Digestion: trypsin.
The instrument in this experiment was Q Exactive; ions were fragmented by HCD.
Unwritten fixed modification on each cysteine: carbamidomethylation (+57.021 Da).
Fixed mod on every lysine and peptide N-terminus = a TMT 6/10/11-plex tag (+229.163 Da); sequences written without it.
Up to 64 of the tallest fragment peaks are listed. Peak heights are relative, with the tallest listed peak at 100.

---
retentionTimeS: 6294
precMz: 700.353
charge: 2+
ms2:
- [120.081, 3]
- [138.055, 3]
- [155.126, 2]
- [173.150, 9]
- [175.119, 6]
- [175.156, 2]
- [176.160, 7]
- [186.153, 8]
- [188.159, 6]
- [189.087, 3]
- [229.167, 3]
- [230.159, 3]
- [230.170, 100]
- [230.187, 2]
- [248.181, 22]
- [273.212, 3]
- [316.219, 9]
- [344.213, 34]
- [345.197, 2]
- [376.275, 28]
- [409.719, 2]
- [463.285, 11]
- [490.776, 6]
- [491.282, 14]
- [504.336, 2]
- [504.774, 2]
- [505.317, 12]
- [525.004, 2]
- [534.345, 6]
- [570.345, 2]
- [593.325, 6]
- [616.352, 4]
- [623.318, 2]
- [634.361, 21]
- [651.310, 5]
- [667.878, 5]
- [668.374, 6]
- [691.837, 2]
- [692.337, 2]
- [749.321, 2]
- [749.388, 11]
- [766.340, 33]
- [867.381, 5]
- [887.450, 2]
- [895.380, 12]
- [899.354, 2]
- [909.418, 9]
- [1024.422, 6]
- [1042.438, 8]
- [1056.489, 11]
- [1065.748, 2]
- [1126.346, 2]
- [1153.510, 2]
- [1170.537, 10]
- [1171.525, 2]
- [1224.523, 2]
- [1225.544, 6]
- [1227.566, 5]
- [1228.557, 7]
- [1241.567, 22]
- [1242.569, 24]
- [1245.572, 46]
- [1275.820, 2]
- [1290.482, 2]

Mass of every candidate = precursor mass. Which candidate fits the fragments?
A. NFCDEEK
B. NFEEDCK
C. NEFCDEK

The answer is A, NFCDEEK.

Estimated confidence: secure, 99%
Fragment assignments: [(376.275, "y1"), (505.317, "y2"), (634.361, "y3"), (749.388, "y4"), (909.418, "y5"), (1056.489, "y6"), (344.213, "b1"), (491.282, "b2"), (651.310, "b3"), (766.340, "b4"), (895.380, "b5"), (1024.422, "b6"), (616.352, "y3-H2O"), (316.219, "a1"), (463.285, "a2"), (623.318, "a3"), (867.381, "a5"), (691.837, "precursor-NH3^2"), (120.081, "immonium F"), (230.170, "tag ion"), (692.337, "precursor-NH3^2+i")]